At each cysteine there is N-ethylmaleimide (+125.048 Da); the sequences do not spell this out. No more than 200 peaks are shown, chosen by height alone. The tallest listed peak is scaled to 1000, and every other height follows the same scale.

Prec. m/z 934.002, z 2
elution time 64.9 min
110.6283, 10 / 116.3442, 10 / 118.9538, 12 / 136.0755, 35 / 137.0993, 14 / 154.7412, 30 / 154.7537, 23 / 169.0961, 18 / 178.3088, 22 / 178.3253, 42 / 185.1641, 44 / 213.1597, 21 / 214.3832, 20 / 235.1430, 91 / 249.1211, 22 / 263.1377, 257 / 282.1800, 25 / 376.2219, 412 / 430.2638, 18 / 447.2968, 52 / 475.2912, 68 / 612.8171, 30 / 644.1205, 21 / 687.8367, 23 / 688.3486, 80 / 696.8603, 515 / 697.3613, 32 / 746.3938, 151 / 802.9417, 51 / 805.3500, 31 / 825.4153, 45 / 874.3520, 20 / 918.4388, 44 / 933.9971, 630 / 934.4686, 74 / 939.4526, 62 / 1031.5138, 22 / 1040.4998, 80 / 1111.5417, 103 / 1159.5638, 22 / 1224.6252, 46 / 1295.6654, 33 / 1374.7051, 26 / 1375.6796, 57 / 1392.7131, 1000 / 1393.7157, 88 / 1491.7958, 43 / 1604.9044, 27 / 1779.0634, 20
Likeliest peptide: YVLVPALATNHGAAQWR (99%)
Mods: none; Chemical formula: C86H131N25O22; Share of listed intensity explained: 89%; Bond coverage: 10 of 16; Residues the ladder does not order: Y1-V2, G12-R17
Marked peaks: imm. Y 136.0755, internal-PA 169.0961, internal-VL-CO 185.1641, internal-VL 213.1597, a2+ 235.1430, b2+ 263.1377, internal-PAL 282.1800, b3+ 376.2219, a4+ 447.2968, b4+ 475.2912, y11++ 612.8171, y6+ 688.3486, y13++ 696.8603, y13++ M+1 697.3613, y14++ 746.3938, y15++ 802.9417, y7+ 825.4153, precursor++ 933.9971, y8+ 939.4526, y9+ 1040.4998, y10+ 1111.5417, y11+ 1224.6252, y12+ 1295.6654, y13-H2O+ 1374.7051, y13-NH3+ 1375.6796, y13+ 1392.7131, y13+ M+1 1393.7157, y14+ 1491.7958

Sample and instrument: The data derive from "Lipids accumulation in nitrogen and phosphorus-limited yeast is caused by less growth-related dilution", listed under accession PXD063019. Organisms in this study: Yarrowia lipolytica and Rhodotorula toruloides. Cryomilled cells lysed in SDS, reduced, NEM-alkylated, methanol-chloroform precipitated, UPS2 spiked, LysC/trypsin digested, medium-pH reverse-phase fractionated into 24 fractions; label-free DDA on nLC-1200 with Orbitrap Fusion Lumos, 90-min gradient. Experimental condition: strain: IFO0880; material: cells; method: label-free data-dependent acquisition, Orbitrap Fusion Lumos. Protease: trypsin. The technique used to fragment the peptides was HCD.